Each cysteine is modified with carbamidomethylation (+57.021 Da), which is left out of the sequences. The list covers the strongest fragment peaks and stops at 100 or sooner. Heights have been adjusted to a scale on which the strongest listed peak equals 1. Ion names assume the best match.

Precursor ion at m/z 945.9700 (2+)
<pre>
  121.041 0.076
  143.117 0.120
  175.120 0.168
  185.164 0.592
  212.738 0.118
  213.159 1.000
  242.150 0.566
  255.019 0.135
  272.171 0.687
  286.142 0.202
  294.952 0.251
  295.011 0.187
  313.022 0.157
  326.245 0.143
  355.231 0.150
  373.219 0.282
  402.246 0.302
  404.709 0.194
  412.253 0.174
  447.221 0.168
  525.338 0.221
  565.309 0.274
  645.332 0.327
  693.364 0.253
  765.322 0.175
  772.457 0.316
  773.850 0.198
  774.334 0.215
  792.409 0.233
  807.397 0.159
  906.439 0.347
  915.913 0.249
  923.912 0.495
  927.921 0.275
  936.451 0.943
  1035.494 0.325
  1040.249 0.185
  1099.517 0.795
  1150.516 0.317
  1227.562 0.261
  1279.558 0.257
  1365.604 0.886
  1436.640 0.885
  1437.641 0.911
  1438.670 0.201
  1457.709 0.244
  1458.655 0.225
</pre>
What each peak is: y1 +R 175.120 | y2 +P 272.171 | y3 +T 373.219 | y6 +GNT 645.332 | y7 +F 792.409 | y8 +N 906.439 | y9 +E 1035.494 | y10 +D 1150.516 | y12 +SQ 1365.604 | y13 +A 1436.640 | b2 +VL 213.159 | b3 +L 326.245 | b5 +QA 525.338 | y14-H2O^2 773.850 | y14-NH3^2 774.334 | a2 185.164 | precursor-H2O^2 936.451 | int. LQ 242.150 | int. LLQ 355.231 | y13 isotope 1437.641
Candidates:
* VLLQASQDENFGNTTPR isolated at M+1 (90%)
Modified residues: none
Elemental formula: C80H128N24O29
Theoretical neutral mass: 1888.9279 Da
Bonds covered: 12 of 16
Protein's organism: Homo sapiens
Residues the ladder does not order: V1-L2, S6-Q7, G12-T14

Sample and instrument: The material is from Homo sapiens. Digested with trypsin. Fragmentation | HCD.